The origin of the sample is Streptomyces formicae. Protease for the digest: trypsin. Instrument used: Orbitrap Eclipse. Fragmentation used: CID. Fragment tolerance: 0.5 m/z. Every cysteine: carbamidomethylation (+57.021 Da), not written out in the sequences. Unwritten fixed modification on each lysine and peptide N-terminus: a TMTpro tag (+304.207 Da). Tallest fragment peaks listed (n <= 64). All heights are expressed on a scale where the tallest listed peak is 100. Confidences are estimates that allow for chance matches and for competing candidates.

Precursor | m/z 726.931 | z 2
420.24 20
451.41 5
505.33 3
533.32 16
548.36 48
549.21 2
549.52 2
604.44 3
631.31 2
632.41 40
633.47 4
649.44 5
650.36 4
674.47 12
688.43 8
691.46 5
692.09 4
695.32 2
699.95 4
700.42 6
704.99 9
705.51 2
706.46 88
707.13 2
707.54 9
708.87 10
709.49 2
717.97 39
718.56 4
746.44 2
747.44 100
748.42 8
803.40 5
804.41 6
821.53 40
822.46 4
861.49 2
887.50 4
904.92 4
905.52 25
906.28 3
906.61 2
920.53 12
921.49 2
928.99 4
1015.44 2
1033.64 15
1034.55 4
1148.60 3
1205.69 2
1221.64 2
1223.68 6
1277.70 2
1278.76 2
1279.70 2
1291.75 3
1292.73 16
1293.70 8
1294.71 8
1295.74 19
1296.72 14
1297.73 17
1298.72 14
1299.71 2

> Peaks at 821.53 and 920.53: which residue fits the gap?
The residue matching the gap of 99.00 is valine (V), residue mass 99.07.

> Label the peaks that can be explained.
420.24 -> b1 | 451.41 -> y1 | 505.33 -> a2 | 533.32 -> b2 | 548.36 -> y2 | 549.21 -> y2 isotope | 604.44 -> a3 | 632.41 -> b3 | 633.47 -> b3 isotope | 649.44 -> y3 | 688.43 -> y4-H2O | 706.46 -> y4 | 717.97 -> p-H2O++ | 747.44 -> b4 | 748.42 -> b4 isotope | 803.40 -> y5-H2O | 821.53 -> y5 | 822.46 -> y5 isotope | 887.50 -> b6-H2O | 905.52 -> b6 | 920.53 -> y6 | 921.49 -> y6 isotope | 1033.64 -> y7 | 1034.55 -> y7 isotope

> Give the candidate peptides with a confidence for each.
DLVDGTPK
Confidence: 0.99

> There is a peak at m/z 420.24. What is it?
mz=420.24; ion=b1; description=the first residue (D), charge 1+

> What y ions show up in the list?
y1, y2, y3, y4, y5, y6 and y7.

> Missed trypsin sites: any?
Count: 0.